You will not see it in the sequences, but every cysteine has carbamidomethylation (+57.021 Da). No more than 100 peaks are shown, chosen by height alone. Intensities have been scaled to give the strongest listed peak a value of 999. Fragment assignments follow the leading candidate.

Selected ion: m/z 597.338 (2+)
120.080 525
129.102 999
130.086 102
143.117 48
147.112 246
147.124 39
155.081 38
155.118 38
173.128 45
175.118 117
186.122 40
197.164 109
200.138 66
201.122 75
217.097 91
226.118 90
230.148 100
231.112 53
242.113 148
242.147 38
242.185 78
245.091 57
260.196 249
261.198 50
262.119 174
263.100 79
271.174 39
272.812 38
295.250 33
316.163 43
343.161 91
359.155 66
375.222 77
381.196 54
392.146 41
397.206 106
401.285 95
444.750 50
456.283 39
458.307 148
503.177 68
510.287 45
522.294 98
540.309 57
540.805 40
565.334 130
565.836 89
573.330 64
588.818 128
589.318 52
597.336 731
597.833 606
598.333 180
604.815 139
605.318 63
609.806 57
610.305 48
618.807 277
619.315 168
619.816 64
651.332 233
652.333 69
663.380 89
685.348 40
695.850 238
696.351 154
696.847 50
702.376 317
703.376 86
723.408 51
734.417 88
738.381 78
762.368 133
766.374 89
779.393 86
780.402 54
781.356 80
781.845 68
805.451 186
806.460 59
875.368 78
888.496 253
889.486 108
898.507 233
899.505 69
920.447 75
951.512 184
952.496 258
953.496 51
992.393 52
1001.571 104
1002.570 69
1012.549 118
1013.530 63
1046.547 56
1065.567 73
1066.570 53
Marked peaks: 175.118 = y1 | 401.285 = y3 | 663.380 = y5 | 734.417 = y6 | 805.451 = y7 | 952.496 = y8 | 1065.567 = y9 | 242.185 = b2 | 397.206 = b7^2 | 510.287 = b9^2 | 271.174 = y2-NH3 | 888.496 = y8-CH4SO | 1001.571 = y9-CH4SO | 565.334 = p-CH4SO^2 | 588.818 = p-NH3^2 | 597.336 = p^2 | 120.080 = imm(F) | 565.836 = p-CH4SO^2+i | 589.318 = p-NH3^2+i | 597.833 = p^2+i | 598.333 = p^2+2i | 806.460 = y7+i | 953.496 = y8+i | 1002.570 = y9-CH4SO+i | 1066.570 = y9+i
Peptide call: KIM(+15.99)AAFDIIR - almost certain
Modified residues: oxidation on M3 | Calculated monoisotopic mass: 1192.6638 Da | Matched intensity: 35% | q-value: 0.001 | Organism: Caenorhabditis elegans | Precursor neutral mass: 1192.661 Da | Order not fixed by the main ion series: F6-D7

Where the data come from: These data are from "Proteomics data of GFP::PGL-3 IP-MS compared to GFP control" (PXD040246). Derived from Caenorhabditis elegans. Conditions of this sample: material: embryos; treatment: heat stress (26 °C); extract: GFP-Trap immunoprecipitation. The digest was prepared with trypsin. Recorded with HCD fragmentation (instrument: Orbitrap Exploris 480).